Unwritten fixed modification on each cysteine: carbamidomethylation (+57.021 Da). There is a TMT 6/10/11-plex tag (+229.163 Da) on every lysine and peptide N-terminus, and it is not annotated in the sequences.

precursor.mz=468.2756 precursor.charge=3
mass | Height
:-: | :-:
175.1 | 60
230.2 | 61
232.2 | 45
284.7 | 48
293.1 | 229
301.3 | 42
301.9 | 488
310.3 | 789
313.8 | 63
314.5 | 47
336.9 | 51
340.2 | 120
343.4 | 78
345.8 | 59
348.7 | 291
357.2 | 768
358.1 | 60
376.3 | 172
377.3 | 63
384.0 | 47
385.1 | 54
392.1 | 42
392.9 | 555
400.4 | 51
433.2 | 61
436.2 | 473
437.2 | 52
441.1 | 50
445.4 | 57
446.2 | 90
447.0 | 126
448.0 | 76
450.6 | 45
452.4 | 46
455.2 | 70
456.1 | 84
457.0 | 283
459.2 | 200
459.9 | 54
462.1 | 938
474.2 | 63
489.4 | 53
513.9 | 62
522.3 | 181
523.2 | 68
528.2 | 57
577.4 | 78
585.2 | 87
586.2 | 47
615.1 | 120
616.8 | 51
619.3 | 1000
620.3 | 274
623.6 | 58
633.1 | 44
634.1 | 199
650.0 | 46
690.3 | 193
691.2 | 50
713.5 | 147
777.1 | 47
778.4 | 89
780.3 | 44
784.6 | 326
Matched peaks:
- 619.3: y(5)+
- 310.3: y(5)++
- 357.2: b(4)++
- 392.9: b(5)++
- 784.6: b(5)+
- 457.0: b(2)+
- 620.3: y(5)+ isotope
- 293.1: b(3)++
- 690.3: y(6)+
- 522.3: y(4)+
- 713.5: b(4)+
- 615.1: b(9)++
- 585.2: b(3)+
- 523.2: y(4)+ isotope
- 175.1: y(1)+
- 345.8: y(6)++
- 691.2: y(6)+ isotope
Call: INQQAPPLHR
Confidence: 99%
Other contenders: nothing close
Molecular formula: C59[13C]4H104N19[15N]O16
Calculated mass: 1401.8044 Da
Precursor mass error: +0.4 ppm
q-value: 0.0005
From protein: Uncharacterized protein (PAPYR_3081, A0ABQ8UNS4)
Position in protein: 316-325
Measured neutral mass: 1401.805 Da

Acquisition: Material from Paratrimastix pyriformis was analysed. Sample details: material: cells; tmt channels: differential centrifugation subcellular fractions (LOPIT). Digestion enzyme: trypsin. The instrument in this experiment was Orbitrap Fusion; ions were fragmented by CID. Fragment m/z values are accurate only to about 0.5.